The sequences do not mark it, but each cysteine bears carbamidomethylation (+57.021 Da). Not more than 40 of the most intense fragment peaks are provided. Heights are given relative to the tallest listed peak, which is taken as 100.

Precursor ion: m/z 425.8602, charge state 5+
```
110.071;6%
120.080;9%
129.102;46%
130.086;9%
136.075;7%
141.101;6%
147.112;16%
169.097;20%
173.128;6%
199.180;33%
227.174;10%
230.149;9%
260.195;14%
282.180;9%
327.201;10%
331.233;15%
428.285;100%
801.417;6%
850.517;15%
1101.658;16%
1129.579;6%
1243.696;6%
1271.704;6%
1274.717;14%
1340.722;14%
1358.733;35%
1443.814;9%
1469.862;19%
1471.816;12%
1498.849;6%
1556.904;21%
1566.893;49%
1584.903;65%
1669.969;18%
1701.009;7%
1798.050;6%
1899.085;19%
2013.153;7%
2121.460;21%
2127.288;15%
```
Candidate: LITKAVSASKERGGVSLPALK
Certainty: 0.90
Modified residues: none; Chemical formula: C94H169N27O28; Theoretical neutral mass: 2124.2630 Da; Intensity explained: 62%; Measured neutral mass: 2124.265 Da
Fragment annotation: {"y_1-H2O+": 129.102, "y_1-NH3+": 130.086, "internal PA-CO": 141.101, "y_1+": 147.112, "internal PA": 169.097, "a_2+": 199.180, "b_2+": 227.174, "internal TK": 230.149, "y_2+": 260.195, "internal LPA": 282.180, "y_3+": 331.233, "y_4+": 428.285, "a_16+": 1556.904, "b_16-H2O+": 1566.893, "b_16+": 1584.903, "y_18+": 1798.050, "y_19+": 1899.085}

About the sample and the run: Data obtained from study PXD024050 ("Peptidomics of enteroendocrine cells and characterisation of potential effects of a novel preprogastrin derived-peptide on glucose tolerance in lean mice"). This sample is of Mus musculus origin. Protease digestion: not performed. The measurements were made on Q Exactive.